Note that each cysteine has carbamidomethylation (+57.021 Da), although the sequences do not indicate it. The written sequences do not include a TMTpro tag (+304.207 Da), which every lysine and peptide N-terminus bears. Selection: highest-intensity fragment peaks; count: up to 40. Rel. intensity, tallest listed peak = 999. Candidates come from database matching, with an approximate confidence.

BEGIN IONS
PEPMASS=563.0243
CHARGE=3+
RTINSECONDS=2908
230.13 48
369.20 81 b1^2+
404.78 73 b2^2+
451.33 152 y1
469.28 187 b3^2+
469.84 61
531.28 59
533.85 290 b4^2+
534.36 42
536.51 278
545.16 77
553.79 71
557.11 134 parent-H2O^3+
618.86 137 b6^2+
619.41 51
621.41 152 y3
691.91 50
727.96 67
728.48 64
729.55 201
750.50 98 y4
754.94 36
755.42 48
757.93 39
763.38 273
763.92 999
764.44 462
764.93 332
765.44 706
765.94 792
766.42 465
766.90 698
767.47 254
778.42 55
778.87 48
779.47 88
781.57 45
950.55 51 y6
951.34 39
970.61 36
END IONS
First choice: KAEEGIK
Reliability: 90%
Modified residues: only the fixed ones | Calculated mass: 1686.0498 Da | Precursor error: +0.8 ppm | Intensity explained: 17% | Cleavages seen: 5 of 6 | Protein: Nucleoside ABC transporter, periplasmic nucleoside-binding protein (KY5_5018, A0A291QET9) | Location: 334-340 | Measured neutral mass: 1686.051 Da

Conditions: Species: Streptomyces formicae. Sample conditions: material: whole-cell biomass; medium: SFM agar; time: 5 days growth. For digestion, trypsin was used. MS instrument: Orbitrap Eclipse | fragmentation: CID. Fragment tolerance: 0.5 m/z.